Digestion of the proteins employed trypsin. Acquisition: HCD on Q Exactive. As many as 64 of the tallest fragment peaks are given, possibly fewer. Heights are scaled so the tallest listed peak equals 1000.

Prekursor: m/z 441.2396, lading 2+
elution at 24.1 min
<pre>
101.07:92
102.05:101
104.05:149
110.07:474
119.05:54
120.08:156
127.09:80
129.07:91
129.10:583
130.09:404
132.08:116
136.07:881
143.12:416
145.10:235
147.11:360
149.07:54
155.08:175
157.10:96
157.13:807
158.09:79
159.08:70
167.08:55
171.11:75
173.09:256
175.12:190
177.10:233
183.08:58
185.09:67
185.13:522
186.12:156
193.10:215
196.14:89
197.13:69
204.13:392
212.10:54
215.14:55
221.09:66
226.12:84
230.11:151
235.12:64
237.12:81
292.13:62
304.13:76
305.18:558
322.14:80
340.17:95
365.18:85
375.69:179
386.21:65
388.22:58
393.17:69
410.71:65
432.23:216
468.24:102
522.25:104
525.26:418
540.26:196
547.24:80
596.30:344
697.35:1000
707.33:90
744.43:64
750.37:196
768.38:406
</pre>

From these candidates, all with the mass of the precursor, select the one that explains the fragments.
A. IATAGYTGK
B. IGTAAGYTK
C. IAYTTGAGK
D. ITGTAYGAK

A fits best. Matched b and y fragment ions: 9 for A, 4 for B, 5 for C and 3 for D.

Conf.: 99%
Assigned peaks:
101.07: internal-AG-28
129.07: internal-AG
129.10: y1-18
130.09: y1-17
136.07: imm. Y
145.10: internal-AT-28
147.11: y1
155.08: internal-AT-18
157.13: a2
159.08: internal-TG
173.09: internal-AT
185.13: b2
186.12: y2-18
193.10: internal-GY-28
204.13: y2
212.10: internal-TAG-18
221.09: internal-GY
230.11: internal-TAG
292.13: internal-AGY
304.13: internal-GYT-18
305.18: y3
322.14: internal-GYT
340.17: y7-18^2+
375.69: y8-18^2+
393.17: internal-TAGY
432.23: parent-18^2+
468.24: y4
525.26: y5
596.30: y6
697.35: y7
750.37: y8-18
768.38: y8